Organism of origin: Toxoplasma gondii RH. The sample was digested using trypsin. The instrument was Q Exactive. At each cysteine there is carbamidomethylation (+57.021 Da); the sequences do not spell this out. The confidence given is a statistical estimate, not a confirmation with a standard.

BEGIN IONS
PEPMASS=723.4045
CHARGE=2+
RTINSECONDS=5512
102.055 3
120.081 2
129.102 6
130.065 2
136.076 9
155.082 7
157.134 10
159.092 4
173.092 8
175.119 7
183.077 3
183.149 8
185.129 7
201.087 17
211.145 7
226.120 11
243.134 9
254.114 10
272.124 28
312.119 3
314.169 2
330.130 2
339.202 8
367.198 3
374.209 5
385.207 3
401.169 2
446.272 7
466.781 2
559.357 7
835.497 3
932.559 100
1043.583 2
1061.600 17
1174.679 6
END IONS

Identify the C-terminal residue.
Arginine, R.

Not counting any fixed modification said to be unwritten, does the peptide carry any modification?
No, none to report.

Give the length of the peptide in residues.
13 amino acid residues.

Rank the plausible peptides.
EAALEPLYLSIAR
Chance of being right: 0.99

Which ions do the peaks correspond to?
175.12: y1, 446.27: y4, 559.36: y5, 835.50: y7, 932.56: y8, 466.78: y8^2+, 1061.60: y9, 1174.68: y10, 201.09: b2, 272.12: b3, 385.21: b4, 1043.58: y9-H2O, 183.08: b2-H2O, 254.11: b3-H2O, 367.20: b4-H2O, 102.06: a1, 173.09: a2, 157.13: internal-AL-CO, 183.15: internal-PL-CO, 185.13: internal-AL, 211.15: internal-PL, 243.13: internal-LE, 314.17: internal-ALE, 374.21: internal-PLY, 136.08: imm(Y)

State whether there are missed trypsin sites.
Missed cleavages: none.

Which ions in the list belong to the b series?
b2, b3 and b4.